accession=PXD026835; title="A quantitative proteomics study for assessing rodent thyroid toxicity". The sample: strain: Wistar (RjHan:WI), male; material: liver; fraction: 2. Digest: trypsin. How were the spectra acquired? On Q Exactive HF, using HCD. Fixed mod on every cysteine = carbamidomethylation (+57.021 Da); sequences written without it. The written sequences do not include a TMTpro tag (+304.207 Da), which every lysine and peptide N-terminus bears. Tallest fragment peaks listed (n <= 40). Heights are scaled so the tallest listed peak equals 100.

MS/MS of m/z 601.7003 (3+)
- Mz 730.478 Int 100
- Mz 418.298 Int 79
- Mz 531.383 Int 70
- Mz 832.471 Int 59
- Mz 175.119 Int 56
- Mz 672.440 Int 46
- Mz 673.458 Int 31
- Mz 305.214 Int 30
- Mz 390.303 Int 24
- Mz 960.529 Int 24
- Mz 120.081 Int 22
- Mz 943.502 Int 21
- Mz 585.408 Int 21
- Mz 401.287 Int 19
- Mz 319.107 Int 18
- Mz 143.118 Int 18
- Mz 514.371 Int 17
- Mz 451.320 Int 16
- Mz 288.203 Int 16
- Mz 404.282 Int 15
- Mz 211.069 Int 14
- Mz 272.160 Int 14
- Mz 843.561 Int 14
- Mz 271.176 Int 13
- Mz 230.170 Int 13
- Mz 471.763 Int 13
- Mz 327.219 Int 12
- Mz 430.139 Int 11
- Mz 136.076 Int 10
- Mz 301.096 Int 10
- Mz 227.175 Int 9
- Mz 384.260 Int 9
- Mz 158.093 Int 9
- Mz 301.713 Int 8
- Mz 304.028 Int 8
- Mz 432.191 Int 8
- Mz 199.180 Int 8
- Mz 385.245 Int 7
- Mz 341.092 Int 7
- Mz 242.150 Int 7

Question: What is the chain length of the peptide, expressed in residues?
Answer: Length: 14 residues.

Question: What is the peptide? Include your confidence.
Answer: LLAAGLQCSALLLR
Match confidence: 99%
Other possibilities: none close

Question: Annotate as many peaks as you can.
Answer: 158.093 [y1-NH3], 175.119 [y1], 199.180 [internal LL-CO], 227.175 [internal LL], 242.150 [internal LQ], 271.176 [y2-NH3], 272.160 [internal SAL], 288.203 [y2], 301.096 [internal CSA-H2O], 305.214 [intact tag], 319.107 [internal CSA], 384.260 [y3-NH3], 385.245 [internal SALL], 390.303 [a1], 401.287 [y3], 418.298 [b1], 432.191 [internal CSAL], 471.763 [y8-H2O++], 514.371 [y4], 531.383 [b2], 585.408 [y5], 672.440 [y6], 673.458 [b4], 730.478 [b5], 832.471 [y7], 843.561 [b6], 943.502 [y8-NH3], 960.529 [y8]

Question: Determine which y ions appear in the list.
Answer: y1, y2, y3, y4, y5, y6, y7 and y8.